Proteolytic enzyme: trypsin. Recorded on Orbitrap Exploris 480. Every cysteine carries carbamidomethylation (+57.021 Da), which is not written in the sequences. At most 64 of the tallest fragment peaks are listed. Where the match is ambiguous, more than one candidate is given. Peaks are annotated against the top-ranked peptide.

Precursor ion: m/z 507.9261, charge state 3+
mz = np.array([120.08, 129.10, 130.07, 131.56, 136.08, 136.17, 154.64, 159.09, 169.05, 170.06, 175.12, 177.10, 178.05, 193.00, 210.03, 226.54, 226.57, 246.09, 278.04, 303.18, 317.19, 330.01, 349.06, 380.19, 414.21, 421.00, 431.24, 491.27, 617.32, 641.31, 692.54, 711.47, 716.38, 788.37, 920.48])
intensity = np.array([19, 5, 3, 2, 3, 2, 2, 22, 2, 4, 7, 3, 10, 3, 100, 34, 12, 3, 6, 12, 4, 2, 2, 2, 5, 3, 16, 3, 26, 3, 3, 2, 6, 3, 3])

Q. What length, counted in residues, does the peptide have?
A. Residues: 13.

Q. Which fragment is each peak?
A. 175.12 y1+ +R, 303.18 y3+ +GA, 431.24 y4+ +Q, 617.32 y5+ +W, 716.38 y6+ +V, 920.48 y8+ +GF, 414.21 y4-NH3+, 641.31 b6-H2O+, 788.37 b7-H2O+, 120.08 Imm-F, 159.09 Imm-W

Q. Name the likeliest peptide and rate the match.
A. EKNMVGFVWQGAR
Probability: 0.99
Runners-up: -

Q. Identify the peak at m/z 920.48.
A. m/z 920.48 is identified as y8+, representing the last 8 residues (GFVWQGAR), charge 1+.

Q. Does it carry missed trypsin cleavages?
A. The enzyme failed to cut after K2, giving a count of 1.

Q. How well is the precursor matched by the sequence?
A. From the calculated m/z, 507.9259, an error of +0.4 ppm follows.